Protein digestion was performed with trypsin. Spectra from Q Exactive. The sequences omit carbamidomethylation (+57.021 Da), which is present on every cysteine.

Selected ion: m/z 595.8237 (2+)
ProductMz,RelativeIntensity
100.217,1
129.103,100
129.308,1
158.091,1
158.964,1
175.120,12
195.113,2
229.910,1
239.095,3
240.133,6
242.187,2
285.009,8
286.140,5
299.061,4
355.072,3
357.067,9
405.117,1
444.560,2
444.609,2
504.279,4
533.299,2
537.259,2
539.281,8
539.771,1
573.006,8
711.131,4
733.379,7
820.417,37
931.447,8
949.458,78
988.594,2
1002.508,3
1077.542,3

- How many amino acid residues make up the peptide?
  The peptide has 10 residues.

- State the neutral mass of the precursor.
  A neutral mass of 1189.633 Da follows from (m/z − 1.00728) × 2.

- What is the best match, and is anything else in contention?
  - IKESTQSIER - 99%

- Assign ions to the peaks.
  * 158.09 = y1-NH3
* 175.12 = y1
* 242.19 = b2
* 504.28 = y4
* 539.28 = y9^2+
* 733.38 = y6
* 820.42 = y7
* 931.45 = y8-H2O
* 949.46 = y8